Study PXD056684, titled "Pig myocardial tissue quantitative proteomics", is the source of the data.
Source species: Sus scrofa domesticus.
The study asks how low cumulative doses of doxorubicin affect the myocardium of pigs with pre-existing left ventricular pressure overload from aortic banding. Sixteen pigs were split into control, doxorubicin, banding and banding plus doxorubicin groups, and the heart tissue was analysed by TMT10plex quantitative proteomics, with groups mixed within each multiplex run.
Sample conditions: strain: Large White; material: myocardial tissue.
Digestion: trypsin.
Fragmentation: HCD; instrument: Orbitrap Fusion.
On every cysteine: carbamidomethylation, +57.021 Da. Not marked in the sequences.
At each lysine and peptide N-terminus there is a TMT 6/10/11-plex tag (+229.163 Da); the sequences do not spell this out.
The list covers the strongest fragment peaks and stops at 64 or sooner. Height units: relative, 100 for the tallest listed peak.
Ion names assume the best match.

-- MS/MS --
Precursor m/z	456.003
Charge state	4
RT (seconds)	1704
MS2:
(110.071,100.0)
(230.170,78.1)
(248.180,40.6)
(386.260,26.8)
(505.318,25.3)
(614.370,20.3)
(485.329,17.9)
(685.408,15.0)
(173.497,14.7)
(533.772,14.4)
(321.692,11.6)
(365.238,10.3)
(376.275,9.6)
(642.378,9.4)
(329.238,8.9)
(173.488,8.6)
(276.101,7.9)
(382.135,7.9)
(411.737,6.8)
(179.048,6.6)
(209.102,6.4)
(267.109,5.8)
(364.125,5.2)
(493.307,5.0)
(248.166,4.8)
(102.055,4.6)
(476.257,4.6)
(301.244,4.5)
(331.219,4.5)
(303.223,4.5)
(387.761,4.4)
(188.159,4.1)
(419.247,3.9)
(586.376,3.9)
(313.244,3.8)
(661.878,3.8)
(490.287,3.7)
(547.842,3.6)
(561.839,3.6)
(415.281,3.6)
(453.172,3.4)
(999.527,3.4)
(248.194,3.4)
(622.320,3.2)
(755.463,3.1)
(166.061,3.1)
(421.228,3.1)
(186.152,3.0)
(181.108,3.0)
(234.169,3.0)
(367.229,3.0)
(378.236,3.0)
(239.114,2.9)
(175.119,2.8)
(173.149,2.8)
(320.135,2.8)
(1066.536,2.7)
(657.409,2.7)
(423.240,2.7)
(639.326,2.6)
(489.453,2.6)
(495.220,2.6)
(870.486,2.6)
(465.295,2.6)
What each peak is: 505.318 (y2 +KE), 642.378 (y3 +H), 321.692 (y3^2), 755.463 (y4 +I), 378.236 (y4^2), 870.486 (y5 +D), 999.527 (y6 +E), 329.238 (b1 +V), 386.260 (b2 +G), 485.329 (b3 +V), 614.370 (b4 +E), 685.408 (b5 +A), 411.737 (b6^2 +H), 476.257 (b7^2 +E), 1066.536 (b8 +D), 533.772 (b8^2), 301.244 (a1), 586.376 (a4), 657.409 (a5), 181.108 (int. AH-28), 209.102 (int. AH), 239.114 (int. HE-28), 267.109 (int. HE), 364.125 (int. HED-18), 382.135 (int. HED), 453.172 (int. AHED), 495.220 (int. HEDI), 102.055 (Imm-E), 110.071 (Imm-H), 230.170 (tag ion)
ID: VGVEAHEDIHKE
Certainty: firm, 99%
Mods: only the fixed ones
Monoisotopic mass: 1819.9834 Da
Share of listed intensity explained: 68%
Protein match: Protein S100 (S100A8, C3S7K5)
Residues: 78-89
Measured neutral mass: 1819.983 Da
Order taken from the database: K11-E12